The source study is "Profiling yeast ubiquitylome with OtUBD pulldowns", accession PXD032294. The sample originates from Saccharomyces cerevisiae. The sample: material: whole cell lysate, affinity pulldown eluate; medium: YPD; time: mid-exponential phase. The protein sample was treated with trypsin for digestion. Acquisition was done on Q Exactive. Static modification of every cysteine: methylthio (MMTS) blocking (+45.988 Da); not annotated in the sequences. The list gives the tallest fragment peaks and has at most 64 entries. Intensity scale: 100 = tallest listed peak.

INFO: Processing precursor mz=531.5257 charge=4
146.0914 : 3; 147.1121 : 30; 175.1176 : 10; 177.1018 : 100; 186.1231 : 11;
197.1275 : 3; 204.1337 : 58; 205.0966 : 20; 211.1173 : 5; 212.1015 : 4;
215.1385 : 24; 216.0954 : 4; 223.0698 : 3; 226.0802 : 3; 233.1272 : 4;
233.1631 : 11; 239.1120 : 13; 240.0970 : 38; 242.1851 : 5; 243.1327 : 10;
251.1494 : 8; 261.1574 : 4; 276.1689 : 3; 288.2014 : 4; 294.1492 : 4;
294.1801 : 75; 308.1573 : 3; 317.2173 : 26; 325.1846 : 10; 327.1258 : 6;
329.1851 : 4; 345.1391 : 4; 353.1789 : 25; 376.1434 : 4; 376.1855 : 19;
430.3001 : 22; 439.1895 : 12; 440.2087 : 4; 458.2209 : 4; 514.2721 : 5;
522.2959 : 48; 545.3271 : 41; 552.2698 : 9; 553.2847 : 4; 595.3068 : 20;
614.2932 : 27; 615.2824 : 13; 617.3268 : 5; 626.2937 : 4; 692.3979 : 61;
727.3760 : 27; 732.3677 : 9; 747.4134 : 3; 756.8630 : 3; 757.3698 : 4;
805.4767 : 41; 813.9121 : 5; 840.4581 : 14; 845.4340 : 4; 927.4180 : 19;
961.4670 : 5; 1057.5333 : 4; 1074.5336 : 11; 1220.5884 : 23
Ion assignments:
- 147.1121: y1 +K
- 294.1801: y2 +F
- 595.3068: y5 +SVD
- 732.3677: y6 +H
- 1220.5884: y10
- 205.0966: b2 +GF
- 276.1689: y2-18
- 177.1018: a2
- 345.1391: internal-ENT
- 439.1895: internal-HSVD
- 458.2209: internal-LENT
- 626.2937: internal-PYDLH
Peptide: GFLENTLKPYDLHSVDFK
Confidence: fairly high
Elemental formula: C99H147N23O29
Bond coverage: 6 of 17
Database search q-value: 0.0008
From protein: Protein SLM4 (SLM4, P38247)
Organism: Saccharomyces cerevisiae
Precursor neutral mass: 2122.074 Da
Residues the ladder does not order: G1-F2, L3-K8, P9-L12, S14-D16